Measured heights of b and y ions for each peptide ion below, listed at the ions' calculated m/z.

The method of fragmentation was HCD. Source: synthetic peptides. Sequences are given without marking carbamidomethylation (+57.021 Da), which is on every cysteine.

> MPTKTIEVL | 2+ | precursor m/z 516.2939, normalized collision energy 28
132.102 = 68 y1+
229.101 = 8 b2+
231.170 = 39 y2+
330.148 = 5 b3+
336.691 = 1 b6++
360.213 = 2 y3+
401.212 = 22 b7++
450.774 = 76 y8++
458.243 = 6 b4+
559.291 = 5 b5+
574.345 = 2 y5+
672.375 = 18 b6+
702.440 = 7 y6+
801.417 = 100 b7+
803.487 = 28 y7+

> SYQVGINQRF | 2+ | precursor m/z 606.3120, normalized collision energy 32
166.086 = 2 y1+
251.103 = 15 b2+
322.187 = 2 y2+
379.161 = 24 b3+
450.246 = 5 y3+
478.230 = 2 b4+
564.289 = 24 y4+
677.373 = 9 y5+
734.394 = 100 y6+
833.463 = 59 y7+
961.521 = 29 y8+

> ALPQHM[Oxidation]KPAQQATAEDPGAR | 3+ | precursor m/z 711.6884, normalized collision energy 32
175.119 = 2 y1+
185.128 = 6 b2+
400.230 = 100 y4+
515.257 = 3 y5+
644.300 = 9 y6+
656.318 = 2 y13++
694.334 = 1 b6+
715.337 = 9 y7+
720.365 = 2 y14++
793.883 = 2 y15++
816.385 = 16 y8+
822.429 = 1 b7+
862.413 = 9 y16++
867.417 = 6 b16++
887.422 = 13 y9+
974.968 = 7 y18++
1015.480 = 5 y10+
1311.629 = 4 y13+

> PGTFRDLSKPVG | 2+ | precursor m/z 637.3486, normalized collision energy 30
155.081 = 2 b2+
175.108 = 4 y2+
256.129 = 2 b3+
272.160 = 92 y3+
400.255 = 5 y4+
487.287 = 2 y5+
501.772 = 22 b9++
550.298 = 23 b10++
559.299 = 1 b5+
560.311 = 2 y10++
588.822 = 2 y11++
599.833 = 40 b11++
674.326 = 8 b6+
787.410 = 5 b7+
874.442 = 9 b8+
1002.537 = 100 b9+

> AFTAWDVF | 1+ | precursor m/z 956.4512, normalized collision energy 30
166.086 = 9 y1+
219.113 = 55 b2+
265.155 = 25 y2+
320.160 = 100 b3+
391.198 = 58 b4+
577.277 = 30 b5+
692.304 = 31 b6+
791.372 = 21 b7+

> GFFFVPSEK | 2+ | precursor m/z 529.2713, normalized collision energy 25
147.113 = 2 y1+
205.097 = 33 b2+
276.155 = 1 y2+
352.166 = 33 b3+
363.187 = 3 y3+
427.226 = 59 y7++
460.240 = 84 y4+
499.234 = 10 b4+
500.761 = 2 y8++
559.309 = 58 y5+
598.302 = 7 b5+
706.377 = 100 y6+
853.445 = 86 y7+